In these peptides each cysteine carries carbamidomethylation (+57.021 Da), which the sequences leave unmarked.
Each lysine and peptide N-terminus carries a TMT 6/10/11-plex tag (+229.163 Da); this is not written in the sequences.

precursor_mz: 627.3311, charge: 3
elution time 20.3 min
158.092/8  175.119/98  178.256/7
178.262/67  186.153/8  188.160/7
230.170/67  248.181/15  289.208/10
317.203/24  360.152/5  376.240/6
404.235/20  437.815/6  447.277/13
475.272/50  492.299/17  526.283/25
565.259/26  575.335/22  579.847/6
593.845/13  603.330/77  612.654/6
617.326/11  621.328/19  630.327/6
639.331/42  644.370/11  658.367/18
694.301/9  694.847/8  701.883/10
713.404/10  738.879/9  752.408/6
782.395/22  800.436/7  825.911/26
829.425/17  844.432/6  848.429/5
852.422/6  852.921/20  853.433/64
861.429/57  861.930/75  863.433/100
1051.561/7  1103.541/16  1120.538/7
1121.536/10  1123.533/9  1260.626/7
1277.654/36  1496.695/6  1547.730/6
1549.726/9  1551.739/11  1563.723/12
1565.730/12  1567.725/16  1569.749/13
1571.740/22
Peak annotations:
| m/z | ion |
|---|---|
| 158.092 | y1-NH3 |
| 175.119 | y1 |
| 230.170 | cleaved tag |
| 289.208 | a1 |
| 317.203 | b1 |
| 360.152 | y3-NH3 |
| 376.240 | a2 |
| 404.235 | b2 |
| 447.277 | a3 |
| 475.272 | b3 |
| 526.283 | y7²⁺ |
| 565.259 | y5 |
| 575.335 | a4 |
| 593.845 | b7²⁺ |
| 603.330 | b4 |
| 621.328 | precursor-H2O³⁺ |
| 630.327 | y9-H2O²⁺ |
| 639.331 | y9²⁺ |
| 658.367 | b8²⁺ |
| 694.301 | y6 |
| 694.847 | y10-NH3²⁺ |
| 701.883 | b9²⁺ |
| 713.404 | internal PEKE |
| 738.879 | y11²⁺ |
| 752.408 | b10²⁺ |
| 782.395 | y12²⁺ |
| 800.436 | internal PEKES |
| 829.425 | b6 |
| 844.432 | b12-H2O²⁺ |
| 853.433 | b12²⁺ |
| 1051.561 | y7 |
| 1260.626 | y9-NH3 |
| 1277.654 | y9 |
First choice: SSAQPEKESTSDR
How sure: 0.99
Calculated monoisotopic mass: 1878.9689 Da; Error: +1.4 ppm; Backbone bonds with an ion: 10 of 12; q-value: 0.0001; Precursor neutral mass: 1878.971 Da; Order taken from the database: P5-E6, S11-D12

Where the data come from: Sample species: Cricetulus griseus. Conditions of this sample: tmt channels: CHO-K1-IgG cells, CHL-YN-IgG cells, lung tissue (triplicates); fraction: 24. Digestion: trypsin. For these measurements the instrument was Orbitrap Fusion Lumos and fragmentation was done by HCD.